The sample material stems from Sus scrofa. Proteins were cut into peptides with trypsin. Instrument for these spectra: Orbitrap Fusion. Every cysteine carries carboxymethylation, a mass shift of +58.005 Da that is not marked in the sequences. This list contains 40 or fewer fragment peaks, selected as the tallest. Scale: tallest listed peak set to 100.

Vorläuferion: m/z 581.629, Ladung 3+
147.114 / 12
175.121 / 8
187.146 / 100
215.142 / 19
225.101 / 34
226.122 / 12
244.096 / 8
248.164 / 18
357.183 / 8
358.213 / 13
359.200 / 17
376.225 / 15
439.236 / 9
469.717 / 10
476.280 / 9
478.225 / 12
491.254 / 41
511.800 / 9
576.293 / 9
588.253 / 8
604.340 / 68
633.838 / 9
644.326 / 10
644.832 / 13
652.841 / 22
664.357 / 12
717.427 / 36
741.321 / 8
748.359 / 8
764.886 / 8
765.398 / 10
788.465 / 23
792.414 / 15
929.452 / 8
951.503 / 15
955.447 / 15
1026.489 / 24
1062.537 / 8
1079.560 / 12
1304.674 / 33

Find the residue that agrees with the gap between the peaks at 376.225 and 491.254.
The spacing comes out at 115.029. That corresponds to aspartate (D), residue mass 115.027.

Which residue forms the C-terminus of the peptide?
Residue: lysine (K).

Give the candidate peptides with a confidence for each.
1. TLSHPQQM(+31.99)ALLDQTK: 0.90

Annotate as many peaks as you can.
147.114 y1 | 248.164 y2 | 376.225 y3 | 491.254 y4 | 604.340 y5 | 717.427 y6 | 788.465 y7 | 951.503 y8 | 1079.560 y9 | 1304.674 y11 | 652.841 y11++ | 764.886 y13++ | 215.142 b2 | 439.236 b4 | 664.357 b6 | 792.414 b7 | 955.447 b8 | 478.225 b8++ | 1026.489 b9 | 358.213 y3-H2O | 359.200 y3-NH3 | 1062.537 y9-NH3 | 644.326 y11-NH3++ | 469.717 b8-NH3++ | 187.146 a2 | 225.101 int SH | 226.122 int PQ | 244.096 int DQ | 357.183 int LDQ | 588.253 int PQQM(+31.99)A | 644.832 y11-NH3++ M+1

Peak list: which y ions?
y1, y2, y3, y4, y5, y6, y7, y8, y9, y11 and y13.

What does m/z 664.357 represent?
The m/z 664.357 peak is b6, meaning the first 6 residues (TLSHPQ), charge 1+.